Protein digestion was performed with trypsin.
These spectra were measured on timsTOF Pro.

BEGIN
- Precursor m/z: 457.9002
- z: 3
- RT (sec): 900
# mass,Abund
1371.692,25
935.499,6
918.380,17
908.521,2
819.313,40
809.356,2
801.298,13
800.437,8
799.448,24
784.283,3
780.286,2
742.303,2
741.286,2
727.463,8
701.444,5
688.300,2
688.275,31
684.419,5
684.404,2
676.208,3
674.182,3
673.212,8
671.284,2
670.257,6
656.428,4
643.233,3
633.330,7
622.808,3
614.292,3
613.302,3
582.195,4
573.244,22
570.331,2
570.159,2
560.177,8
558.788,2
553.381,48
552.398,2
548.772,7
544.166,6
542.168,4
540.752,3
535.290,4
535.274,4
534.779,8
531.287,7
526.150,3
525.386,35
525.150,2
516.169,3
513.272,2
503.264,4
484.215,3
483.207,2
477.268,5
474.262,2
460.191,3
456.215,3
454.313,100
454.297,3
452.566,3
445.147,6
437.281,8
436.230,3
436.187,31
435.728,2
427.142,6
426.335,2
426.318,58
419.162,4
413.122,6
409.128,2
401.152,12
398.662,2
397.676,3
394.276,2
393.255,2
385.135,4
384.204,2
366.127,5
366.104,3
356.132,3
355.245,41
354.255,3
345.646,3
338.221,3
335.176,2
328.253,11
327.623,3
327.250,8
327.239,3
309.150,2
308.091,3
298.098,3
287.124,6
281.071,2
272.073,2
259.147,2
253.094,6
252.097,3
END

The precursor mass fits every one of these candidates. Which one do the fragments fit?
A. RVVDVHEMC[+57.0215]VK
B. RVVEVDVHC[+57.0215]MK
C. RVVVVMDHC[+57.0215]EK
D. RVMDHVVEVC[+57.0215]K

Selected: C, RVVVVMDHC[+57.0215]EK. Tally of matched b and y ions: 2 for A, 2 for B, 12 for C and 2 for D.

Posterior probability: 0.99
Peaks accounted for: {"454.313": "b4", "426.318": "a4", "553.381": "b5", "355.245": "b3", "819.313": "y6", "525.386": "a5", "436.187": "y3", "688.275": "y5", "1371.692": "precursor", "799.448": "b7", "573.244": "y4", "918.380": "y7", "801.298": "y6-H2O", "401.152": "y6-H2O++", "327.250": "a3", "548.772": "b9++", "413.122": "int DHC[+57.0215]", "253.094": "int DH", "287.124": "y4++", "670.257": "y5-H2O", "544.166": "int MDHC[+57.0215]", "427.142": "int HC[+57.0215]E", "684.419": "b6", "542.168": "int DHC[+57.0215]E", "419.162": "y3-NH3", "656.428": "a6", "298.098": "int HC[+57.0215]", "338.221": "b3-NH3", "409.128": "int HC[+57.0215]E-H2O"}